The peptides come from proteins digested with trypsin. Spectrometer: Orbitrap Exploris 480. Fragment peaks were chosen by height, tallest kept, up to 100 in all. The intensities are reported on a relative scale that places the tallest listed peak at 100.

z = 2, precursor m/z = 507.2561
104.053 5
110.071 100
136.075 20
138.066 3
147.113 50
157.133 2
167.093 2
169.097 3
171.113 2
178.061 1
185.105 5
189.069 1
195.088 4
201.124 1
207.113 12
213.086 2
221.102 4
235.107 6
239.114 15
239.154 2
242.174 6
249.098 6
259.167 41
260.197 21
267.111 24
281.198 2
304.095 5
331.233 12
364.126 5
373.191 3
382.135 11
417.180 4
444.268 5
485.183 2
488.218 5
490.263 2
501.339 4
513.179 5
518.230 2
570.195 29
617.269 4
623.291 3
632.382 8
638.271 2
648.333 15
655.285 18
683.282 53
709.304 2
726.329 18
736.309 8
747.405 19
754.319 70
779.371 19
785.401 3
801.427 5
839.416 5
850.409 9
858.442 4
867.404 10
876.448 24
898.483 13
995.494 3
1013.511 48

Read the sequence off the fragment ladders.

The 2+ precursor at m/z 507.2561 corresponds to a neutral mass of 1012.498 Da.

y series (read from the C-terminus; start 19.018, water plus a proton):
y1 147.113: +128.095 = K
y2 260.197: +113.084 = L/I
y3 331.233: +71.036 = A
y5 501.339: +170.106 = perhaps A + V, or G + L/I (order unknown)
y6 632.382: +131.043 = M
y7 747.405: +115.023 = D
y8 876.448: +129.043 = E
MH+ exceeds the last y ion by 137.06, corresponding to H

From a start of one proton (1.007), the b ions read from the N-terminal end:
b2 267.111: +266.104 = perhaps E + H (order unknown)
b3 382.135: +115.024 = D
b4 513.179: +131.044 = M
b5 570.195: +57.016 = G
b6 683.282: +113.087 = L/I
b7 754.319: +71.037 = A
b8 867.404: +113.085 = L/I
The last b ion falls 128.09 short of MH+ minus water, which corresponds to K

The matching sequence is HEDMGLALK, which has a calculated mass of 1012.501 Da. Caveat: nothing in these steps tells L from I.

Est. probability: 0.99
Fragment ions: 104.05 (Imm-M); 110.07 (Imm-H); 147.11 (y1); 171.11 (int. GL); 189.07 (int. MG); 239.11 (a2); 249.10 (b2-H2O); 260.20 (y2); 267.11 (b2); 304.10 (int. DMG); 331.23 (y3); 364.13 (b3-H2O); 373.19 (int. MGLA); 382.14 (b3); 417.18 (int. DMGL); 485.18 (a4); 501.34 (y5); 513.18 (b4); 570.20 (b5); 632.38 (y6); 655.29 (a6); 683.28 (b6); 736.31 (b7-H2O); 747.41 (y7); 754.32 (b7); 858.44 (y8-H2O); 867.40 (b8); 876.45 (y8); 1013.51 (p)